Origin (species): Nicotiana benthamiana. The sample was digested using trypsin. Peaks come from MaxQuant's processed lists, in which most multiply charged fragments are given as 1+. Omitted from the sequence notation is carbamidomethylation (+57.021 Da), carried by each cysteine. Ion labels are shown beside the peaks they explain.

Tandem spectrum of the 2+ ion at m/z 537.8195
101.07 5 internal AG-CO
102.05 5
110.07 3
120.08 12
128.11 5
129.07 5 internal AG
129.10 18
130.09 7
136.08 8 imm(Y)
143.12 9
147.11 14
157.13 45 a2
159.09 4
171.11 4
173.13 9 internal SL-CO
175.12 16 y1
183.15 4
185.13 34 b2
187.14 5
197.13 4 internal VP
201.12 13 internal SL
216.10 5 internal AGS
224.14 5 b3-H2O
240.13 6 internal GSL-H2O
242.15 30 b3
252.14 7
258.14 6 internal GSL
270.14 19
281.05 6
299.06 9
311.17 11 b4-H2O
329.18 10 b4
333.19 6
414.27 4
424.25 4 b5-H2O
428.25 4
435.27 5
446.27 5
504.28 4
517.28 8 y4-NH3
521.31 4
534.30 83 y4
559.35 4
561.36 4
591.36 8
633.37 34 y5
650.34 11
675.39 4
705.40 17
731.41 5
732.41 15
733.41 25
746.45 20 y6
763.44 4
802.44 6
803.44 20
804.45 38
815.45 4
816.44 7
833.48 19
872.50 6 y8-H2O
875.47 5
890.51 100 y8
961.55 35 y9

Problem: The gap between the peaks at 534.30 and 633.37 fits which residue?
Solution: Here the gap is 99.07, a match for valine (V) with its residue mass of 99.07.

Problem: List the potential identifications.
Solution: LAGSLVPVYR
Estimated confidence: 0.99

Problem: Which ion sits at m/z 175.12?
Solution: The peak at m/z 175.12 belongs to y1, i.e. the last residue (R), charge 1+.

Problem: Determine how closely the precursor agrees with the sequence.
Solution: From the calculated m/z, 537.8189, an error of +1.0 ppm follows.

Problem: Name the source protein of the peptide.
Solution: Uncharacterized protein (LOC104246829, A0A1U7YP63, Nicotiana sylvestris), residues 43 to 52 (other genes whose proteins hold it: 1).

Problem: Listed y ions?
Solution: y1, y4, y5, y6, y8 and y9.